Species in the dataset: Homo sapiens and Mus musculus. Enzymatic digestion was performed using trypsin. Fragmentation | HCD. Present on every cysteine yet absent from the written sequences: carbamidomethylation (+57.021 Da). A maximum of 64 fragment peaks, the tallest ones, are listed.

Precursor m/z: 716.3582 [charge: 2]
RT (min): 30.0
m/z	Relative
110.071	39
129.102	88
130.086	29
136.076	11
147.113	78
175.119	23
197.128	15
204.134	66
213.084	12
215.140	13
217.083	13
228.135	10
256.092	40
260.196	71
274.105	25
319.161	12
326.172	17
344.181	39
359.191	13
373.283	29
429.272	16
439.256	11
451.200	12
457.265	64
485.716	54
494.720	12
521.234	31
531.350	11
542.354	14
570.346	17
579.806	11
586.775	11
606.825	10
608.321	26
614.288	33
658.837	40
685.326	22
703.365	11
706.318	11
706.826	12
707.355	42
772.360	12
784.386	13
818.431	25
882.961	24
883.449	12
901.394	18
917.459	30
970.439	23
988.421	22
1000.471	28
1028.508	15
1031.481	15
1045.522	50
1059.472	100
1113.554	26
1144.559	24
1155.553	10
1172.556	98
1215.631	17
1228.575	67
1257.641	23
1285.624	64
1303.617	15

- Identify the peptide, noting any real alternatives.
  DTGIQVDRDLDGK
Estimated confidence: very strong, 99%

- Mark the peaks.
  {"y1": 147.113, "y2": 204.134, "y3": 319.161, "y6": 703.365, "y8": 917.459, "y9": 1045.522, "y10^2": 579.806, "y11": 1215.631, "y11^2": 608.321, "y12^2": 658.837, "b2": 217.083, "b3": 274.105, "b9": 1000.471, "b10": 1113.554, "b11": 1228.575, "b12": 1285.624, "y1-H2O": 129.102, "y1-NH3": 130.086, "y9-NH3": 1028.508, "b3-H2O": 256.092, "precursor-H2O^2": 707.355}

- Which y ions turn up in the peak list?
  y1, y2, y3, y6, y8, y9, y10, y11 and y12.

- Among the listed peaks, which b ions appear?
  b2, b3, b9, b10, b11 and b12.